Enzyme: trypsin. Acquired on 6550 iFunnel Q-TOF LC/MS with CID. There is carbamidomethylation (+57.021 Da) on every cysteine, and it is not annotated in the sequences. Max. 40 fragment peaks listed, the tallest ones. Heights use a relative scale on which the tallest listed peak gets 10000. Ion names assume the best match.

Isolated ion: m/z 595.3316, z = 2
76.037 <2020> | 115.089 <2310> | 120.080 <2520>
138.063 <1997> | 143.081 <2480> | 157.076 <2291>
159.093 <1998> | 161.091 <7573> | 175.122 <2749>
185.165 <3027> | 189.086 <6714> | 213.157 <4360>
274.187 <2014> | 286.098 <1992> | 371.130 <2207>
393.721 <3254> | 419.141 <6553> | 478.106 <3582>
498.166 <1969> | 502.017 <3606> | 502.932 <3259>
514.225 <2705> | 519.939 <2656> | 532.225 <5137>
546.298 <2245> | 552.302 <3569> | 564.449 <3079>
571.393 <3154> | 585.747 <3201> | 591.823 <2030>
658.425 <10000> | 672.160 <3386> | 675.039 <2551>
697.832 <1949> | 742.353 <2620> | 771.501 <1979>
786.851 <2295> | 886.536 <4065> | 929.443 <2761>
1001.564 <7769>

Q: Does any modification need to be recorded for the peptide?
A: No, there is none to report.

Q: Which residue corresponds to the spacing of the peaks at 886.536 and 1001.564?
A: Between the peaks lies a gap of 115.028, matching aspartate (D), for which the residue mass is 115.027.

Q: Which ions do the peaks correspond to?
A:
m/z 175.122: y1 +R
m/z 274.187: y2 +V
m/z 571.393: y5 +VVV
m/z 658.425: y6 +S
m/z 886.536: y8 +DI
m/z 1001.564: y9 +D
m/z 189.086: b2 +ST
m/z 419.141: b4 +DD
m/z 532.225: b5 +I
m/z 161.091: a2

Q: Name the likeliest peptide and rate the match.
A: STDDISVVVVR - 90%